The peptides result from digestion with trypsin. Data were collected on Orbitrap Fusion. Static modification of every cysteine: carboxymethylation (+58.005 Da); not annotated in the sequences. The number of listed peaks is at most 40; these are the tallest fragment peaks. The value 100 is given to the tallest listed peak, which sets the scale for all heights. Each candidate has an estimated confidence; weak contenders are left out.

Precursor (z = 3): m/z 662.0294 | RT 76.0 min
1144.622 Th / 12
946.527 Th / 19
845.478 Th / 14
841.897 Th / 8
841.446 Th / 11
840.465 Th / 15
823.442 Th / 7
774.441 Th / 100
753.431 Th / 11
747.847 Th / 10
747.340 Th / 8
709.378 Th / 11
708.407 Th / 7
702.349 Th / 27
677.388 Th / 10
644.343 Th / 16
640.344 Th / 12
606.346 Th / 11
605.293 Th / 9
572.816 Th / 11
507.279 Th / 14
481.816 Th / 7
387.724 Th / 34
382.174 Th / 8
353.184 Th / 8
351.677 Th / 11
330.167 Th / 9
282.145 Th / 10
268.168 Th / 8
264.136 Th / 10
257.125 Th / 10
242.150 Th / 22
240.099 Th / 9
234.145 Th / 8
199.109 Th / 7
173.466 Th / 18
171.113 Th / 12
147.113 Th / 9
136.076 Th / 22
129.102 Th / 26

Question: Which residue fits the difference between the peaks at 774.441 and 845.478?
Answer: Here the gap is 71.037, a match for alanine (A) with its residue mass of 71.037.

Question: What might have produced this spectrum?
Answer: LQQQAALSPTTAPAVSSVSK
Estimated confidence: secure

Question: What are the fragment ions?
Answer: y1 (147.113), y2 (234.145), y5 (507.279), y6 (606.346), y7 (677.388), y8 (774.441), y8++ (387.724), y9 (845.478), y10 (946.527), y12 (1144.622), y12++ (572.816), b2 (242.150), b6 (640.344), b7 (753.431), b8 (840.465), y1-H2O (129.102), b3-NH3 (353.184), b8-NH3 (823.442), internal AV (171.113), internal PT (199.109), internal QQ (257.125), internal PAV (268.168)

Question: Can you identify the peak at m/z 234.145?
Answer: Assignment for m/z 234.145: y2, i.e. the last 2 residues (SK), charge 1+.

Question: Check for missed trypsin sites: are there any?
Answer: None present.

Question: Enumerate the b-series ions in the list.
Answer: b2, b6, b7 and b8.